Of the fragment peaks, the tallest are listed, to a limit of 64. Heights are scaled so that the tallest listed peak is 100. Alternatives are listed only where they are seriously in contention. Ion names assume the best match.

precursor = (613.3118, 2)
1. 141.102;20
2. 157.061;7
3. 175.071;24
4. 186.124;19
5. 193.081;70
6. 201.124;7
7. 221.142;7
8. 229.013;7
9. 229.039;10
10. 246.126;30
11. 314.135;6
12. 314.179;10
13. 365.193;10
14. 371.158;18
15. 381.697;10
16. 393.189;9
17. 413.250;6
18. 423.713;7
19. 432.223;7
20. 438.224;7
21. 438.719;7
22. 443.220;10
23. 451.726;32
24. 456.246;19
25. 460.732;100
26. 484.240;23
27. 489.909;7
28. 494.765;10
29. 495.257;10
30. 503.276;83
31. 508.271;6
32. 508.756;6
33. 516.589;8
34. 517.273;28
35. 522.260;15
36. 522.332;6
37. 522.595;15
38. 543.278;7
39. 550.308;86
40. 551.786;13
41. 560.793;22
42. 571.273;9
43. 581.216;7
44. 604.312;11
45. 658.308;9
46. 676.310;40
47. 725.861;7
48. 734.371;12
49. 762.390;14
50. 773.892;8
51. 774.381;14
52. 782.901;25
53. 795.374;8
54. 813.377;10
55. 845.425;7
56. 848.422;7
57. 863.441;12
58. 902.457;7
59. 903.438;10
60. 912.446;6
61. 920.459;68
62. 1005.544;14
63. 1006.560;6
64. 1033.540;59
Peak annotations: {"193.08": "y2+", "676.31": "y7+", "813.38": "y8+", "912.45": "y9+", "186.12": "b1+", "314.18": "b2+", "413.25": "b3+", "550.31": "b4+", "762.39": "b6+", "381.70": "b6++", "863.44": "b7+", "432.22": "b7++", "920.46": "b8+", "460.73": "b8++", "1033.54": "b9+", "517.27": "b9++", "560.79": "b10++", "175.07": "y2-H2O+", "658.31": "y7-H2O+", "845.43": "b7-H2O+", "423.71": "b7-NH3++", "902.46": "b8-H2O+", "903.44": "b8-NH3+", "451.73": "b8-H2O++", "508.27": "b9-H2O++", "508.76": "b9-NH3++", "551.79": "b10-H2O++", "1005.54": "a9+", "604.31": "precursor-H2O++", "201.12": "int(IS)", "314.14": "int(PDT)", "365.19": "int(QVH)", "371.16": "int(PDTG)", "484.24": "int(PDTGI)", "571.27": "int(PDTGIS)"}
Sequences that fit:
- [Carbamidomethyl]-KQVHPDTGISS	0.70
- K[Carbamidomethyl]QVHPDTGISS	0.15
The site of the modification is ambiguous.

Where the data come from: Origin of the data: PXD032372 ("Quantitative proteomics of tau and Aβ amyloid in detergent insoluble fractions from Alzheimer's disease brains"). Source organism: Homo sapiens. Sample conditions: material: frontal cortex; clinical group: Alzheimer's disease. Proteolysis was carried out with Lys-N. Measured on Orbitrap Eclipse (HCD).